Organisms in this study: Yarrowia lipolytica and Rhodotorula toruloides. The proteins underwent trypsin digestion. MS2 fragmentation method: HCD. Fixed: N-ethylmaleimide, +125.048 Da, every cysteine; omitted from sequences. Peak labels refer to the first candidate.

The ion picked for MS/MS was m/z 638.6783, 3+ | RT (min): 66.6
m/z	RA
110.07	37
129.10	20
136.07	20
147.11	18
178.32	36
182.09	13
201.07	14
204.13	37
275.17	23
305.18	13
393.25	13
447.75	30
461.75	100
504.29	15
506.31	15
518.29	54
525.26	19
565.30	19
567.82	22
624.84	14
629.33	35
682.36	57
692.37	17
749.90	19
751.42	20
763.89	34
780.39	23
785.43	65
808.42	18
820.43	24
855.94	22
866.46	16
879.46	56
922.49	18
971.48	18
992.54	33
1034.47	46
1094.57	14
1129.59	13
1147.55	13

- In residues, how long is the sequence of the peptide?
  17 residues in total.

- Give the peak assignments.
  y1 = 147.11; y2 = 204.13; y3 = 275.17; y7 = 780.39; y8 = 879.46; y9 = 992.54; y10 = 1129.59; y10++ = 565.30; b7 = 785.43; b8 = 922.49; b8++ = 461.75; b9++ = 518.29; b10++ = 567.82; b11++ = 624.84; b12++ = 682.36; b13++ = 763.89; b14++ = 820.43; b15++ = 855.94; y1-H2O = 129.10; immonium H = 110.07; immonium Y = 136.07

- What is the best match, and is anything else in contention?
  ARFPIAEHLVNDYLAGK
Estimated confidence: 0.99

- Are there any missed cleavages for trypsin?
  After R2; 1 in total.

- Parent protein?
  Vacuolar transporter chaperone complex subunit 4 (AAT19DRAFT_13009, A0A2T0ADB3, Rhodotorula toruloides), residues 345 to 361; it is shared, with other genes numbering 3.

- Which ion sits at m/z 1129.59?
  Peak m/z 1129.59 -> y10: the last 10 residues (HLVNDYLAGK), charge 1+.

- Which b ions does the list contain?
  b7, b8, b9, b10, b11, b12, b13, b14 and b15.